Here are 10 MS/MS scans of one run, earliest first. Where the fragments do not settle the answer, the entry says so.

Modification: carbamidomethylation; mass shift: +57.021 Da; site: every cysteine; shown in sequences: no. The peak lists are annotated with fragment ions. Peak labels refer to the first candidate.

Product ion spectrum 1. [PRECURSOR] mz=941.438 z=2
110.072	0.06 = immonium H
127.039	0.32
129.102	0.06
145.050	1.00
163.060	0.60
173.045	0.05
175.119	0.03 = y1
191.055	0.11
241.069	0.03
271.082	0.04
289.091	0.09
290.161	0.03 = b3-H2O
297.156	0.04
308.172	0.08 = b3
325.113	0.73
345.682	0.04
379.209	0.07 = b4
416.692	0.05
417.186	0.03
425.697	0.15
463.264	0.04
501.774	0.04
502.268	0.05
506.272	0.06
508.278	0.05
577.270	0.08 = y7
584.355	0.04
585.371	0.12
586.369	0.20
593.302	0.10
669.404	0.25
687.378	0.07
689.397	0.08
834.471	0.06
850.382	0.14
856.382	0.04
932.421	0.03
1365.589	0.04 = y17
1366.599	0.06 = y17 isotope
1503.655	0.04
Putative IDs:
- GLHAHGSGGSASGLDGGGSGSR picked at isotope +1 [high]
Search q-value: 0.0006
Protein: Uncharacterized protein (CHLRE_11g467611v5, A0A2K3D7F6)

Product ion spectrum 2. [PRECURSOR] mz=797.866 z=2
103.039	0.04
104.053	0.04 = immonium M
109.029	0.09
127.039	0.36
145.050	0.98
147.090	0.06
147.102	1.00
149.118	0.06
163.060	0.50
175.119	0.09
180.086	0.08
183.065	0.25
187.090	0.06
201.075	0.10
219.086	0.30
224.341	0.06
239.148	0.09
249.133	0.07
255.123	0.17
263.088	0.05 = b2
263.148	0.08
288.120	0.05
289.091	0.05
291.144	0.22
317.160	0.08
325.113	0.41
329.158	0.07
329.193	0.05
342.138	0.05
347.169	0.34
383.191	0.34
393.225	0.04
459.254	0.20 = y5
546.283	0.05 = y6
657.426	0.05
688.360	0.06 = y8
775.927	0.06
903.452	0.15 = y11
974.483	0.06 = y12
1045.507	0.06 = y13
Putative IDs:
- MMSEAAAGSAAASPSGAK [high]
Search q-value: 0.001
Protein: Uncharacterized protein (CHLRE_07g350350v5, A8IU61)
Peptide ends: one end was not made by the enzyme

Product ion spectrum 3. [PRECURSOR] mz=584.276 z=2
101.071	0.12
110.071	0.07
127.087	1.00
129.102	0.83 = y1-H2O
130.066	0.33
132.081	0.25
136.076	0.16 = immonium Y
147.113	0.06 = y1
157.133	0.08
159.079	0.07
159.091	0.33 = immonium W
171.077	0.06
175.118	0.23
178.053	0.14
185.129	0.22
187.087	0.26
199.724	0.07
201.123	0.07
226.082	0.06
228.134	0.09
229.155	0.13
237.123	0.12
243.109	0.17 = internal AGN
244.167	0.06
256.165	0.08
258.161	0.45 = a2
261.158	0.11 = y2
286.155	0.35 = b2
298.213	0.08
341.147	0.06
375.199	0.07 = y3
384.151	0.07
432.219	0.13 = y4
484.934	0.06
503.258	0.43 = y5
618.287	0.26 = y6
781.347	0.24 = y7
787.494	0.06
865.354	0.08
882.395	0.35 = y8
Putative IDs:
- VWTYDAGNNK [very high]
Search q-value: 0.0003
Peptide ends: one end was not made by the enzyme

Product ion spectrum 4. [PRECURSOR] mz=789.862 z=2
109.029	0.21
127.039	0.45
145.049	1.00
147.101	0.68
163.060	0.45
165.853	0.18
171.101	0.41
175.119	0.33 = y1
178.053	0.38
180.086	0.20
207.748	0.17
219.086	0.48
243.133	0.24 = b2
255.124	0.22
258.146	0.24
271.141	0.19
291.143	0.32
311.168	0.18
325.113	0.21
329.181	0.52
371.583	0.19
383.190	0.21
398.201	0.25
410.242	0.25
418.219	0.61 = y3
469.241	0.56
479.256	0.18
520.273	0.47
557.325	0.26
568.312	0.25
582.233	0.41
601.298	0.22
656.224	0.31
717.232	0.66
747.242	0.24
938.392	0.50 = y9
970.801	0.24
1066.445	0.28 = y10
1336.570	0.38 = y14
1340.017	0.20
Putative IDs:
- LEGGGVQGSSSSN[Deamidated]GWR [high]
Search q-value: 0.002
Protein: Uncharacterized protein (CHLRE_10g423600v5, A0A2K3D9D5)

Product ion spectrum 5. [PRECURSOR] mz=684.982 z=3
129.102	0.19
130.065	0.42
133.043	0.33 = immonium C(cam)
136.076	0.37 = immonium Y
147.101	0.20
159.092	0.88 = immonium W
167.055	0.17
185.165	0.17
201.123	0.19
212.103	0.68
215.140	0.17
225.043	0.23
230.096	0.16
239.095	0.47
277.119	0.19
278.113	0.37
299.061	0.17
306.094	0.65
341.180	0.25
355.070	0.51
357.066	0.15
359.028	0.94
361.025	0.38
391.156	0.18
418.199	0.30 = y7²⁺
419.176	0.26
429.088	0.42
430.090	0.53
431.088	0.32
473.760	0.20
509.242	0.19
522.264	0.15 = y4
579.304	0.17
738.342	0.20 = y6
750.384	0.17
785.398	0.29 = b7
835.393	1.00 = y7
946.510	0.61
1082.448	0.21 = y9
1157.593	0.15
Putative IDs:
- KQGEGWVWSCPSESRPY [high]
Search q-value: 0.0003
Peptide ends: one end was not made by the enzyme

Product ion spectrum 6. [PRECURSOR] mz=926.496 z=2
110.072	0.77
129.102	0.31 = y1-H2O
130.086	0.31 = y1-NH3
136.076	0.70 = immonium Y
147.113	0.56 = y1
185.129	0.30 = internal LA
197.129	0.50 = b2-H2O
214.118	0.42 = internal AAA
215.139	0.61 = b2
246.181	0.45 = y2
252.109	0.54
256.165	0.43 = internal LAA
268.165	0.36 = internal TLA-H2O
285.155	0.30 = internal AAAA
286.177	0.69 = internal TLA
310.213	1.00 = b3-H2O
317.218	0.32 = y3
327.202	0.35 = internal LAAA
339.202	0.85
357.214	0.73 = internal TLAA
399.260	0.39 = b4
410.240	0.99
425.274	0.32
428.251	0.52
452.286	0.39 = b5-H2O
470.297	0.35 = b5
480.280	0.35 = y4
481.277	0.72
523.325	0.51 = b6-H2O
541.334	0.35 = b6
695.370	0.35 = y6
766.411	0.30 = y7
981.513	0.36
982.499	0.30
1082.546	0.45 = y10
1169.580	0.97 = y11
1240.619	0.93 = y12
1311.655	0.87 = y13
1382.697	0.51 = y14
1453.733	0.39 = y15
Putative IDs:
- LTLAAAAASTTNANTYAVK [very high]
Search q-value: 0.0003
Peptide ends: one end was not made by the enzyme

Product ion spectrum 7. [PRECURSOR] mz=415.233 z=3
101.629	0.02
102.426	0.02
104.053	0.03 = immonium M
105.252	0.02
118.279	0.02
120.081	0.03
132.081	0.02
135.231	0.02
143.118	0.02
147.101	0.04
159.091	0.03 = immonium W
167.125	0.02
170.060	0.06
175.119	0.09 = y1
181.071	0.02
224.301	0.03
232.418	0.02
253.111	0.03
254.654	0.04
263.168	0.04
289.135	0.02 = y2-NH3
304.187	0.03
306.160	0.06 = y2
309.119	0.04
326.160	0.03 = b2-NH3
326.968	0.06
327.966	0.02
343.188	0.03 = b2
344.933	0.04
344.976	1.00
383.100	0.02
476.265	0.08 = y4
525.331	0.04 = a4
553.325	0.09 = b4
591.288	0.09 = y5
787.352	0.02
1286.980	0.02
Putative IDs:
- WRPLVDGLMR picked at isotope +1 [very high]
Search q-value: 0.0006
Protein: Dynein heavy chain (CHLRE_01g021950v5, A0A2K3E6A9)

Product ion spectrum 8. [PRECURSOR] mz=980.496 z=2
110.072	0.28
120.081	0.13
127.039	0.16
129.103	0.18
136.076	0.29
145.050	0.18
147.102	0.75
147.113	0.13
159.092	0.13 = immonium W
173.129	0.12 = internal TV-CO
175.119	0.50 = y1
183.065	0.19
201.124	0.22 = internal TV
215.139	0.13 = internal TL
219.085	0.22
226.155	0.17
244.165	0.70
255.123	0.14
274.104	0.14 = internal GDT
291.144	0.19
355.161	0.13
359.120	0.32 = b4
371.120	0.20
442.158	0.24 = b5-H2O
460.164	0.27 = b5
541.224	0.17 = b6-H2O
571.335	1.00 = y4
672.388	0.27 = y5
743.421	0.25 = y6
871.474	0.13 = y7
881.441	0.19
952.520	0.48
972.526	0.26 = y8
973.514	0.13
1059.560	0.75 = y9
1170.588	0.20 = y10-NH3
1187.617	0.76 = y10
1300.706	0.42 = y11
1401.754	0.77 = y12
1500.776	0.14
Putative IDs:
- ADGDTVTLQSTQATPWLR [very high]
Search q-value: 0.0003
Peptide ends: one end was not made by the enzyme

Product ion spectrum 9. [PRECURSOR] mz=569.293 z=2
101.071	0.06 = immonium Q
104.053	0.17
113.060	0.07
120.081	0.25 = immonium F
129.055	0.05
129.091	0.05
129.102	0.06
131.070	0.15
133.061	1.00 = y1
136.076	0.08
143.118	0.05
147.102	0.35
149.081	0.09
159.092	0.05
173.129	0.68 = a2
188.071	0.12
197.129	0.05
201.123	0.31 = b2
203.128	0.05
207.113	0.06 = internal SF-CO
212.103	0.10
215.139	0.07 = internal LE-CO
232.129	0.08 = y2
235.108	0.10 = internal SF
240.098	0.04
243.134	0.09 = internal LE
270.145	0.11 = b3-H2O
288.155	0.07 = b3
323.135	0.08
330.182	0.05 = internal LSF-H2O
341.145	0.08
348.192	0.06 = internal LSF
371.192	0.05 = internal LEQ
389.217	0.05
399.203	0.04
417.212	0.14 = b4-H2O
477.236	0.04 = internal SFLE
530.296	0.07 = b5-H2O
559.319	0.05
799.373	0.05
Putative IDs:
- SLSFLEQTVN [low]

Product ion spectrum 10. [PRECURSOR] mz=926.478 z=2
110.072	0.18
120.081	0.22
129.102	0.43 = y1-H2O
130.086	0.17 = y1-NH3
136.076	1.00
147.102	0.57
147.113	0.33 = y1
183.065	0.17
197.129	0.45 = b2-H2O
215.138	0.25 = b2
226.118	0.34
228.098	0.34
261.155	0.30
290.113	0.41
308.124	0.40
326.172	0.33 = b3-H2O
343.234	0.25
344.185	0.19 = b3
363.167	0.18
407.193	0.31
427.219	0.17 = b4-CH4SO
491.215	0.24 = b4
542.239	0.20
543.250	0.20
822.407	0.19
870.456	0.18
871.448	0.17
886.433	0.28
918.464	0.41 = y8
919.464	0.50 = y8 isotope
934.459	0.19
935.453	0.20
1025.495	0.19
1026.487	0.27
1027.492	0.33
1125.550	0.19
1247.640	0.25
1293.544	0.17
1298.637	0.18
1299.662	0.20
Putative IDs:
- ITEM[Oxidation]LSQLPTEVDVMK picked at isotope +2 [moderate]

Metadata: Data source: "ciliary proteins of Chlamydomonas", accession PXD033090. Species: Chlamydomonas reinhardtii. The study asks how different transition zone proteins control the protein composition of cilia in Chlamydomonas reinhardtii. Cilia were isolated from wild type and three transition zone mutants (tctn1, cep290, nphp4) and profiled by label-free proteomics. Sample conditions: strain: 21gr (CC-1690, mt+); genotype: wild type; material: cilia. For digestion, trypsin was used. The fragmentation method was HCD, and the measurements were made on Q Exactive HF.